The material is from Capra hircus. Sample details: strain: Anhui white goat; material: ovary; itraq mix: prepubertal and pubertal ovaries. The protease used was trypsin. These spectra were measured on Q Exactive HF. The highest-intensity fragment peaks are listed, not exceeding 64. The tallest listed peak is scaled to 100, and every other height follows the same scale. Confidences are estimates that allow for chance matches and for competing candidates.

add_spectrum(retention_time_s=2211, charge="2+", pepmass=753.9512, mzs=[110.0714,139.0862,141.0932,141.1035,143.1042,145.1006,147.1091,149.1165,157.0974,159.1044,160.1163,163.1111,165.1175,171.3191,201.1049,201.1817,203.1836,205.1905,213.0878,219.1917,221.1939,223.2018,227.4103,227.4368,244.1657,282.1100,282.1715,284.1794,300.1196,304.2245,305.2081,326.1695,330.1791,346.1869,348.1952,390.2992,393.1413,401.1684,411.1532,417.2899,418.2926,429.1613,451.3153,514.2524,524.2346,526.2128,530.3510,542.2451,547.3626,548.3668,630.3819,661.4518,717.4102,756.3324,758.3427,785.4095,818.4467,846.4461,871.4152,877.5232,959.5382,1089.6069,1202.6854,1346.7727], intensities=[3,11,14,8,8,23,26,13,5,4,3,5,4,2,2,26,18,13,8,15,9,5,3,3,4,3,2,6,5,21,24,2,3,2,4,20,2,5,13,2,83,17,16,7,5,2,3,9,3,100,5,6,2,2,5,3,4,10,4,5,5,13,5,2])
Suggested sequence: [iTRAQ8plex]-LPDSEIPK[iTRAQ8plex] (high)
Modified residues: an iTRAQ 8-plex tag on the N-terminus and an iTRAQ 8-plex tag on K8
Monoisotopic mass: 1505.8915 Da
Precursor error: -2.4 ppm
Bonds covered: 6 of 7
Neutral mass: 1505.888 Da
Annotation: 548.3668 -> y2; 418.2926 -> b1; 390.2992 -> a1; 429.1613 -> int. PDSE; 451.3153 -> y1; 1089.6069 -> y7; 846.4461 -> b5; 542.2451 -> int. PDSEI; 213.0878 -> int. PD; 661.4518 -> y3; 630.3819 -> b3; 300.1196 -> int. PDS; 877.5232 -> y5; 959.5382 -> b6; 818.4467 -> a5; 717.4102 -> b4